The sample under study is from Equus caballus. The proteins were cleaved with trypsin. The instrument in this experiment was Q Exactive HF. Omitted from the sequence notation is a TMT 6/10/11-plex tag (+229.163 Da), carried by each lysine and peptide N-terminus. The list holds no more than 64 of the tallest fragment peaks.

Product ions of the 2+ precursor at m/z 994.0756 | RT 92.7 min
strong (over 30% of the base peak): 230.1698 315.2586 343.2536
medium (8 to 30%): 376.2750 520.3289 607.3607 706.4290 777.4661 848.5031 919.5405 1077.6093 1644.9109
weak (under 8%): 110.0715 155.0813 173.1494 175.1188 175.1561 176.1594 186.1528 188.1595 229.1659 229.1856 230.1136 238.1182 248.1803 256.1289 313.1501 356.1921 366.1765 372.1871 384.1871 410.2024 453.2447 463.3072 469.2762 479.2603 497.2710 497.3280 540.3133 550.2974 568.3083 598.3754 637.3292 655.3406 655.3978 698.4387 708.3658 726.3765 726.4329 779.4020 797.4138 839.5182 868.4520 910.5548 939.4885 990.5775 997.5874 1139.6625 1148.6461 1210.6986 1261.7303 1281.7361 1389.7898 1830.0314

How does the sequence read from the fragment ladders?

The 2+ precursor ion, m/z 994.0756, has neutral mass 1986.137 Da.

Stepping through the y ions from the C-terminus, beginning from water plus a proton (19.018):
y1 376.2750: +357.2572 = K(+229.16)
y2 463.3072: +87.0322 = S
y3 520.3289: +57.0217 = G
y4 607.3607: +87.0318 = S
y5 706.4290: +99.0683 = V
y6 777.4661: +71.0371 = A
y7 848.5031: +71.0370 = A
y8 919.5405: +71.0374 = A
y9 990.5775: +71.0370 = A
y10 1077.6093: +87.0318 = S
y11 1148.6461: +71.0368 = A
y12 1261.7303: +113.0842 = L/I
y ion 1389.7898: +128.0595 = a gap (could be Q, or A + G, in either order)
y ion 1644.9109: +255.1211 = residues not identified by this step
The last y ion falls 342.23 short of MH+, which corresponds to L/I with the terminal +229.16

For the b series, read from the N-terminus and start from a proton (1.007):
b1 343.2536: +342.2463 = L/I with the terminal +229.16
b3 497.3280: +154.0744 = a gap (could be G + P, in either order)
b4 598.3754: +101.0474 = T
b5 655.3978: +57.0224 = G
b6 726.4329: +71.0351 = A
b7 839.5182: +113.0853 = L/I
b8 910.5548: +71.0366 = A
b9 997.5874: +87.0326 = S
b11 1139.6625: +142.0751 = a mass that would fit A + A
b12 1210.6986: +71.0361 = A
b13 1281.7361: +71.0375 = A

Sequence with mass gaps: L(154.0744 Da)TGALASAAAAVSGSK. L is written for L/I.

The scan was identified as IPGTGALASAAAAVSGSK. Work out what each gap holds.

The gap of 154.0744 is PG, calculated 154.074.
Its calculated mass is 1986.152 Da, and the precursor gives 1986.137.

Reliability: 99%
Marked peaks: internal PG = 155.0813, internal TGA = 230.1136, tag ion = 230.1698, internal PGT-H2O = 238.1182, internal PGT = 256.1289, internal PGTG = 313.1501, a(1)+ = 315.2586, b(1)+ = 343.2536, y(1)+ = 376.2750, internal PGTGA = 384.1871, y(2)+ = 463.3072, internal PGTGAL = 497.2710, b(3)+ = 497.3280, y(3)+ = 520.3289, b(4)+ = 598.3754, y(4)+ = 607.3607, b(5)+ = 655.3978, a(6)+ = 698.4387, y(5)+ = 706.4290, b(6)+ = 726.4329, y(6)+ = 777.4661, b(7)+ = 839.5182, y(7)+ = 848.5031, b(8)+ = 910.5548, y(8)+ = 919.5405, y(9)+ = 990.5775, b(9)+ = 997.5874, y(10)+ = 1077.6093, b(11)+ = 1139.6625, y(11)+ = 1148.6461, b(12)+ = 1210.6986, y(12)+ = 1261.7303, b(13)+ = 1281.7361, y(14)+ = 1389.7898, y(17)+ = 1644.9109